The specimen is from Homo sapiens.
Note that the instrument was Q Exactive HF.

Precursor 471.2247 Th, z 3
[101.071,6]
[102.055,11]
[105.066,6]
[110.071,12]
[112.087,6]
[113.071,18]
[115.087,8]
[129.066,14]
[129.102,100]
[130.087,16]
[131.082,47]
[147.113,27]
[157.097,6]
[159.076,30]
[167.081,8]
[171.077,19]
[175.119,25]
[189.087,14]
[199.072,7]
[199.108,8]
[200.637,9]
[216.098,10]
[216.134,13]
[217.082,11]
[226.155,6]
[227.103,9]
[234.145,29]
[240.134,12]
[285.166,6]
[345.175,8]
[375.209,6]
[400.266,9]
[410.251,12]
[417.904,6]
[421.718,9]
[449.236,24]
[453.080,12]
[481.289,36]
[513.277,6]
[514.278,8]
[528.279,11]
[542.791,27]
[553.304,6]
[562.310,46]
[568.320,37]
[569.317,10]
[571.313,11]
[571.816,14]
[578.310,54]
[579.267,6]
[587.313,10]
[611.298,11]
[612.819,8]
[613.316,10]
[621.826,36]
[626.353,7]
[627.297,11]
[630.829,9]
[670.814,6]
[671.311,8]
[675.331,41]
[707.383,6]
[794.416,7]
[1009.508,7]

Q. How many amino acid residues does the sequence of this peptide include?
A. Residues: 13.

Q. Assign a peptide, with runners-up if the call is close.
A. ASAGRLT[Phospho]PESQSK (firm)

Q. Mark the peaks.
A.
129.102: y1-H2O
578.310: y11-H3PO4++
131.082: a2
675.331: y6
621.826: y12-H3PO4++
159.076: b2
234.145: y2
147.113: y1
542.791: y10-H3PO4++
449.236: y4
130.087: y1-NH3
216.134: y2-H2O
627.297: y11++
102.055: imm. E
216.098: SAG internal
345.175: y3-NH3
514.278: y9-H3PO4++
671.311: y12++ iso1
112.087: imm. R-NH3
285.166: AGR internal
101.071: imm. Q
670.814: y12++

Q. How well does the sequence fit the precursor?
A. Calculation gives m/z 471.2241, hence an error of +1.3 ppm.

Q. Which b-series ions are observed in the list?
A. b2.